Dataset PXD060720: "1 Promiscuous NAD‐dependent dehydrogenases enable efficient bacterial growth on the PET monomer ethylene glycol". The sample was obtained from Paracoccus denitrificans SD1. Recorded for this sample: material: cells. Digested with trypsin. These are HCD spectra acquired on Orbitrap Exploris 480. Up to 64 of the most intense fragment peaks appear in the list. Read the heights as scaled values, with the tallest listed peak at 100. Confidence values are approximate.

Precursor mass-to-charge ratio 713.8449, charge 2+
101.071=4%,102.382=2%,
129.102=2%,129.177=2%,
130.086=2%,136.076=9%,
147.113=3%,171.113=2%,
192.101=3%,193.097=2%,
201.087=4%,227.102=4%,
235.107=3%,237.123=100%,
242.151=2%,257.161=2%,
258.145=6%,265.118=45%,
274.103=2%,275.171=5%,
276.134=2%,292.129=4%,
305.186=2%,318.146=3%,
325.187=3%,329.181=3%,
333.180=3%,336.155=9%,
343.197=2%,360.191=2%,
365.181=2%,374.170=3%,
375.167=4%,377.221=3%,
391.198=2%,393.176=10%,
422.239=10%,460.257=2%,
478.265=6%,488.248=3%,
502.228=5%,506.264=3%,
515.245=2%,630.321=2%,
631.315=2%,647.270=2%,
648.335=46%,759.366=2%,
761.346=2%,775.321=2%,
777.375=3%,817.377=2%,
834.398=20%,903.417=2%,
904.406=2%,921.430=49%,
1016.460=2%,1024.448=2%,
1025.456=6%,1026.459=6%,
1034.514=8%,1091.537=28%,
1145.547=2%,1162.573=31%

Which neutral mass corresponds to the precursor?
By the relation M = (m/z − 1.00728) × 2, M is 1425.675 Da.

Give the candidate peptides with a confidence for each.
TYAGLSGEPEFQK, probability 99%

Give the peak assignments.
[(101.071, "imm Q"), (129.102, "y1-H2O"), (130.086, "y1-NH3"), (136.076, "imm Y"), (147.113, "y1"), (171.113, "int GL"), (227.102, "int EP"), (235.107, "int YA"), (237.123, "a2"), (242.151, "int AGL"), (257.161, "y2-H2O"), (258.145, "y2-NH3"), (265.118, "b2"), (274.103, "int SGE"), (275.171, "y2"), (276.134, "int FQ"), (292.129, "int YAG"), (318.146, "b3-H2O"), (329.181, "int AGLS"), (336.155, "b3"), (365.181, "a4"), (374.170, "int PEF"), (375.167, "b4-H2O"), (393.176, "b4"), (422.239, "y3"), (478.265, "a5"), (488.248, "b5-H2O"), (502.228, "int PEFQ"), (506.264, "b5"), (630.321, "y5-H2O"), (648.335, "y5"), (759.366, "y6-H2O"), (761.346, "b8-H2O"), (777.375, "y6"), (817.377, "y7-NH3"), (834.398, "y7"), (903.417, "y8-H2O"), (904.406, "y8-NH3"), (921.430, "y8"), (1034.514, "y9"), (1091.537, "y10"), (1145.547, "y11-NH3"), (1162.573, "y11")]